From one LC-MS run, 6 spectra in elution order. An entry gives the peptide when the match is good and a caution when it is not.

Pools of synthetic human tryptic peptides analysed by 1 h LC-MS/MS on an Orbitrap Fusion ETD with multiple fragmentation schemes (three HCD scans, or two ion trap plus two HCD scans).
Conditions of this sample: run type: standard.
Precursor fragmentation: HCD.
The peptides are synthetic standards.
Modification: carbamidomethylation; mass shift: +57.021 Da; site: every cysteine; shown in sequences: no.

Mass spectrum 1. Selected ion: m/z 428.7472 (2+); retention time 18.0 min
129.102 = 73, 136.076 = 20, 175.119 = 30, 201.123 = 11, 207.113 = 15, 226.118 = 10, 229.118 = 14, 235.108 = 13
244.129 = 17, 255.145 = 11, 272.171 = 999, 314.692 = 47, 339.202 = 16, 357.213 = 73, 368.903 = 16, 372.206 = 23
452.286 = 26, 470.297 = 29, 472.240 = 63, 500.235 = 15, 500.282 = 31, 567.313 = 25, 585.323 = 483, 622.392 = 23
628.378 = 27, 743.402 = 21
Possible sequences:
  LDKLDPR - confident, 99%
Modifications: none; Calculated monoisotopic mass: 855.4814 Da; Cleavages seen: 6 of 6; Neutral mass: 855.480 Da
Peak labels: y1 = 175.119, y2 = 272.171, y4 = 500.282, y5 = 628.378, y5²⁺ = 314.692, y6 = 743.402, y6²⁺ = 372.206, b2 = 229.118, b3 = 357.213, b4 = 470.297, b5 = 585.323, y2-NH3 = 255.145, b3-H2O = 339.202, b4-H2O = 452.286, b5-H2O = 567.313, a2 = 201.123, DK internal = 244.129, DKLD internal = 472.240

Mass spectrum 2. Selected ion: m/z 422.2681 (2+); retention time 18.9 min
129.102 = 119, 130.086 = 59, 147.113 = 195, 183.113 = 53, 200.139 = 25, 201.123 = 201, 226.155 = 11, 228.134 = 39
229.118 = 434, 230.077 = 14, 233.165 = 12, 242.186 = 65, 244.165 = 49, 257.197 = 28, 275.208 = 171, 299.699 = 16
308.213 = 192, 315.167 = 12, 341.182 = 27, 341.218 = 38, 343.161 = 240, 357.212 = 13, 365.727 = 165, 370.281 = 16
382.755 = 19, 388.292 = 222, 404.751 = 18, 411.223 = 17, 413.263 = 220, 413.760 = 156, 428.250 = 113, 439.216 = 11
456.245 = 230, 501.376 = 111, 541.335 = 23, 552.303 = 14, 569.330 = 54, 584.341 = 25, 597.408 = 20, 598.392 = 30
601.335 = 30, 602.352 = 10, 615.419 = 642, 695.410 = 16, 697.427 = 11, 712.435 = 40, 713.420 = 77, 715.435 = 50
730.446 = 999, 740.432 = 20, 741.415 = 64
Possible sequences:
  IDNIIKK - confident, 99%
Modifications: none; Calculated monoisotopic mass: 842.5226 Da; Cleavages seen: 6 of 6; Neutral mass: 842.522 Da
Peak labels: y1 = 147.113, y2 = 275.208, y3 = 388.292, y4 = 501.376, y5 = 615.419, y5²⁺ = 308.213, y6 = 730.446, y6²⁺ = 365.727, b2 = 229.118, b3 = 343.161, b4 = 456.245, b5 = 569.330, b6 = 697.427, y1-H2O = 129.102, y1-NH3 = 130.086, y2-H2O = 257.197, y3-H2O = 370.281, y5-NH3 = 598.392, y5-NH3²⁺ = 299.699, y6-H2O = 712.435, y6-NH3 = 713.420, y6-NH3²⁺ = 357.212, b4-NH3 = 439.216, b5-NH3 = 552.303, a2 = 201.123, a3 = 315.167, a4 = 428.250, a5 = 541.335, precursor-H2O²⁺ = 413.263, precursor-NH3²⁺ = 413.760, NI-CO internal = 200.139, NI internal = 228.134, DN internal = 230.077, IK internal = 242.186, NII internal = 341.218

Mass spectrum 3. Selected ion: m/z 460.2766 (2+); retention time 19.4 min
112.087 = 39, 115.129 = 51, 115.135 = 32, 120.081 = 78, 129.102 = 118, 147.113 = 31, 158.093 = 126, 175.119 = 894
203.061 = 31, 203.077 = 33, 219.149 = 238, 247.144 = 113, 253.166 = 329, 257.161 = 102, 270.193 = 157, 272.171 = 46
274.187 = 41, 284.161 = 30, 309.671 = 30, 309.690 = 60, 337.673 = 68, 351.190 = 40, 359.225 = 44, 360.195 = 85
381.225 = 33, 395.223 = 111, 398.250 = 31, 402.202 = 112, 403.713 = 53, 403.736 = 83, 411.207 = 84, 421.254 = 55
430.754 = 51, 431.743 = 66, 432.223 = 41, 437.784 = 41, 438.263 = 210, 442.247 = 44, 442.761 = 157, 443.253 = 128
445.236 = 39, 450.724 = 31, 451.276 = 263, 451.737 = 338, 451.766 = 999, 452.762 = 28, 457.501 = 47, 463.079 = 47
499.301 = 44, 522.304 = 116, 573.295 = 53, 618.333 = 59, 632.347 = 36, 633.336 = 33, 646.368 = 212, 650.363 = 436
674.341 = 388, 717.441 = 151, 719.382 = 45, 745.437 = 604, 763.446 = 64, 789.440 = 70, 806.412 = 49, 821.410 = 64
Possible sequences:
  LRQTFVR - confident, 99%
Modifications: none; Calculated monoisotopic mass: 918.5399 Da; Cleavages seen: 6 of 6; Neutral mass: 918.539 Da
Peak labels: y1 = 175.119, y2 = 274.187, y3 = 421.254, y4 = 522.304, y5 = 650.363, y6²⁺ = 403.736, b2 = 270.193, b3 = 398.250, b4 = 499.301, b5 = 646.368, b6 = 745.437, y1-NH3 = 158.093, y2-NH3 = 257.161, y5-H2O = 632.347, y5-NH3 = 633.336, y6-NH3 = 789.440, y6-NH3²⁺ = 395.223, b2-NH3 = 253.166, b3-NH3 = 381.225, a6 = 717.441, precursor-H2O²⁺ = 451.276, precursor-NH3²⁺ = 451.766, FV-CO internal = 219.149, FV internal = 247.144, imm R-NH3 = 112.087, imm F = 120.081

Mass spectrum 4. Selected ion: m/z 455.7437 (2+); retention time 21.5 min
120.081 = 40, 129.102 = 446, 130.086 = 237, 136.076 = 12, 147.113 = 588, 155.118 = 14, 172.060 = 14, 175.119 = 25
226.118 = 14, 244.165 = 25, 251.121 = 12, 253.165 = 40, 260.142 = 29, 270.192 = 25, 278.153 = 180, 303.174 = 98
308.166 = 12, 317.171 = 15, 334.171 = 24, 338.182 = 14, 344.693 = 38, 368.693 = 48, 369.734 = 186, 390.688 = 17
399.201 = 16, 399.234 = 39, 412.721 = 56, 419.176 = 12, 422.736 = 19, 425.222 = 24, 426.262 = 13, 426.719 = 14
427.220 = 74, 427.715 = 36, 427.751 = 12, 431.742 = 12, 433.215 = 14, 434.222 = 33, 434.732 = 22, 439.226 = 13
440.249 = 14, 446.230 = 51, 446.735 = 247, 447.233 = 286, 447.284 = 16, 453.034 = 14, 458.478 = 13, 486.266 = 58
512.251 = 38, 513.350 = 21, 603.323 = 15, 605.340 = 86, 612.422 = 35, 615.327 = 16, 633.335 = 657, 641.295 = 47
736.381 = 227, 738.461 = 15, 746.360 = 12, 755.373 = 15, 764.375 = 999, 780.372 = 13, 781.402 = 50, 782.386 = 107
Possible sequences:
  IRESFMK - confident, 99%
Modifications: none; Calculated monoisotopic mass: 909.4742 Da; Cleavages seen: 6 of 6; Neutral mass: 909.473 Da
Peak labels: y1 = 147.113, y2 = 278.153, y3 = 425.222, y4 = 512.251, y5 = 641.295, y6²⁺ = 399.201, b2 = 270.192, b3 = 399.234, b4 = 486.266, b5 = 633.335, b5²⁺ = 317.171, b6 = 764.375, y1-H2O = 129.102, y1-NH3 = 130.086, y2-H2O = 260.142, y6-NH3 = 780.372, y6-NH3²⁺ = 390.688, b2-NH3 = 253.165, b5-H2O = 615.327, b5-H2O²⁺ = 308.166, b6-H2O = 746.360, a5 = 605.340, a6 = 736.381, precursor-H2O²⁺ = 446.735, precursor-NH3²⁺ = 447.233, imm F = 120.081

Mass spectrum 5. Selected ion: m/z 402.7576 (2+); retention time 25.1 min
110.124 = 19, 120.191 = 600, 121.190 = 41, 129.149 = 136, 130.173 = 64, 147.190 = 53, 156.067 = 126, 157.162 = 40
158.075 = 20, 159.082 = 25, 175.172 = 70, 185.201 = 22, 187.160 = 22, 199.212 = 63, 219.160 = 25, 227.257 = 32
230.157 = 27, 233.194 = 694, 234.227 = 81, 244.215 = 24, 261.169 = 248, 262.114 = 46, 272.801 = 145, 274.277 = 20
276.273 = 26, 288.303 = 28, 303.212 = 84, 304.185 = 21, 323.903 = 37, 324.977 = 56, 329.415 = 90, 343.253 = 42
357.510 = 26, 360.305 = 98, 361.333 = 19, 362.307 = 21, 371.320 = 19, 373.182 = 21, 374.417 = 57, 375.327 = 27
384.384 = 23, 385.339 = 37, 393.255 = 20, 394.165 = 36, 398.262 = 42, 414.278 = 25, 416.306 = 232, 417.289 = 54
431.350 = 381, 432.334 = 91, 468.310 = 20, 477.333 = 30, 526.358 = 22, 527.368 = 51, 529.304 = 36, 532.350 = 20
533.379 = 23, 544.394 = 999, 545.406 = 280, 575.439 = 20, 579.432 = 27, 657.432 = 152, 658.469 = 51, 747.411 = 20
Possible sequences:
  FLLAGRK - leaning, 80%
Neutral mass: 803.501 Da
Peak labels: y2 = 303.212, y6 = 657.432

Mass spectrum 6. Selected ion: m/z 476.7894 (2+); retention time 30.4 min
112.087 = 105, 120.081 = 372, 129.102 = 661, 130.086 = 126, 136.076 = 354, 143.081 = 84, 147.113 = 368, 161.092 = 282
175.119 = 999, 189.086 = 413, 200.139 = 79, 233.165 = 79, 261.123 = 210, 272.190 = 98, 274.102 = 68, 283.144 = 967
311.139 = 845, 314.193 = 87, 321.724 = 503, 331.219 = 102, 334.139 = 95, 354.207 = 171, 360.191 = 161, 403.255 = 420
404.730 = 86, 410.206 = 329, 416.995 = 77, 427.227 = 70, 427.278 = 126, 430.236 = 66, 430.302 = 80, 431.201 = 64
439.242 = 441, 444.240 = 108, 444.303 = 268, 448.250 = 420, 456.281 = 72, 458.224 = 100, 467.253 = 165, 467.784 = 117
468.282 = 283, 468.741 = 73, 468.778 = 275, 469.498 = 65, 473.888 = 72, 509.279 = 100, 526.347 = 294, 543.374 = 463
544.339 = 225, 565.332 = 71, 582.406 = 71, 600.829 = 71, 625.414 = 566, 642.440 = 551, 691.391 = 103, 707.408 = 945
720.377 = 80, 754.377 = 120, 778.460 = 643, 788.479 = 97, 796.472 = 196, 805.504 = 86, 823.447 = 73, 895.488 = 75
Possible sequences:
  FYVVIRR - confident, 99%
Modifications: none; Calculated monoisotopic mass: 951.5654 Da; Cleavages seen: 6 of 6; Neutral mass: 951.564 Da
Peak labels: y1 = 175.119, y2 = 331.219, y3 = 444.303, y4 = 543.374, y4²⁺ = 272.190, y5 = 642.440, y5²⁺ = 321.724, y6 = 805.504, y6²⁺ = 403.255, b2 = 311.139, b3 = 410.206, b4 = 509.279, b6 = 778.460, y2-NH3 = 314.193, y3-NH3 = 427.278, y4-NH3 = 526.347, y5-NH3 = 625.414, y6-NH3 = 788.479, a2 = 283.144, precursor-H2O²⁺ = 467.784, imm R-NH3 = 112.087, imm F = 120.081, imm Y = 136.076